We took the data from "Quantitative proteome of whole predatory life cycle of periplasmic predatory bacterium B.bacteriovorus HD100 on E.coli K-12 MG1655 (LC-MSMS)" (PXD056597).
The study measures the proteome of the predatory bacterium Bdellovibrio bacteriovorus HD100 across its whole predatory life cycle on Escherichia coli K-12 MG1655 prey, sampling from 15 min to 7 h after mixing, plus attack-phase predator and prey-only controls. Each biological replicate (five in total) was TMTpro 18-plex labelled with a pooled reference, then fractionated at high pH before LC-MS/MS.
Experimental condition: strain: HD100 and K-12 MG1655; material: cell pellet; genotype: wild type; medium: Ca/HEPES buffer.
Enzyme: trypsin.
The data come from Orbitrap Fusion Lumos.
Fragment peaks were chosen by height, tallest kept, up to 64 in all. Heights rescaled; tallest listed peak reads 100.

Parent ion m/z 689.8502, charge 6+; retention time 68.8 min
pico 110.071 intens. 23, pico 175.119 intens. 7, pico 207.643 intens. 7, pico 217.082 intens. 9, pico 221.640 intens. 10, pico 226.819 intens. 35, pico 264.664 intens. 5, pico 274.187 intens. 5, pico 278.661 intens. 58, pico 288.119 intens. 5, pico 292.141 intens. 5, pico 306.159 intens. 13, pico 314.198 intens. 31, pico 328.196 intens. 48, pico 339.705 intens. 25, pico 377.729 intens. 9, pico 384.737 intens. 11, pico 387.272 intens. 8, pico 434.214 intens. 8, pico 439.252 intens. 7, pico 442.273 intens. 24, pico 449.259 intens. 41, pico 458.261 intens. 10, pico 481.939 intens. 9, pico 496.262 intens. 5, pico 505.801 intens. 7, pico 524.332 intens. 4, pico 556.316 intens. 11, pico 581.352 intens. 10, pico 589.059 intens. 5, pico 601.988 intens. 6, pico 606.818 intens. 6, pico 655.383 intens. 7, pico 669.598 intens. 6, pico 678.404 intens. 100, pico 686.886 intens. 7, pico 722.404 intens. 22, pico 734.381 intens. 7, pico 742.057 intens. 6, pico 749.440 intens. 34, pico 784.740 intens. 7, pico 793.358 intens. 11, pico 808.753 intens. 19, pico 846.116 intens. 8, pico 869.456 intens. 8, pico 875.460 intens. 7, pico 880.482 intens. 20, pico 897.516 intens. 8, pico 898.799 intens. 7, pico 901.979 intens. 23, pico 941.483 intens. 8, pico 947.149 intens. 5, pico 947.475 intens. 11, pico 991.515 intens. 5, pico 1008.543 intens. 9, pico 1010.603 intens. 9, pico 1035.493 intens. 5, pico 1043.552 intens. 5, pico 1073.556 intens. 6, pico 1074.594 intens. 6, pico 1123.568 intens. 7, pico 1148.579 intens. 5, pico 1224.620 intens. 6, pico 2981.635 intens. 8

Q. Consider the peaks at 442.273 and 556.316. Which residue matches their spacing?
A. The step is 114.043; asparagine (N) has residue mass 114.043 and matches it.

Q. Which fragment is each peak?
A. y1 (175.119), y2 (274.187), y3 (387.272), y4 (524.332), y5 (581.352), y6 (678.404), y6^2+ (339.705), y7 (749.440), y8 (880.482), y9 (1008.543), y10 (1123.568), y11 (1224.620), b1 (442.273), b1^2+ (221.640), b2 (556.316), b2^2+ (278.661), b3 (655.383), b3^2+ (328.196), b4^2+ (384.737), b5 (897.516), b5^2+ (449.259), b6 (1010.603), b6^2+ (505.801), b9^3+ (439.252), b10^2+ (686.886), b10^3+ (458.261), b11^2+ (722.404), b11^3+ (481.939), b14^2+ (901.979), b17^2+ (1043.552), b19^3+ (784.740), b21^3+ (846.116), b24^3+ (947.149), y9-NH3 (991.515), y9-NH3^2+ (496.262), int. SE (217.082), int. SEA (288.119), int. PGH (292.141), int. PAH (306.159), int. PAHGA (434.214), H immonium (110.071), b24^3+ iso1 (947.475)

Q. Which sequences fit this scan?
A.
* [TMTpro]-HNVIEIPAHGAPFDPSVHEALSSEATDQMAPGHIVR: 99%

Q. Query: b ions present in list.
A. b1, b2, b3, b4, b5, b6, b9, b10, b11, b14, b17, b19, b21 and b24.

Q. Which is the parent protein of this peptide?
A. Protein GrpE (grpE, Q6MGQ3), residues 112 to 147.

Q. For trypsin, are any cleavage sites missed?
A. None.

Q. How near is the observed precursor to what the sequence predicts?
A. From the calculated m/z, 689.8525, an error of -3.3 ppm follows.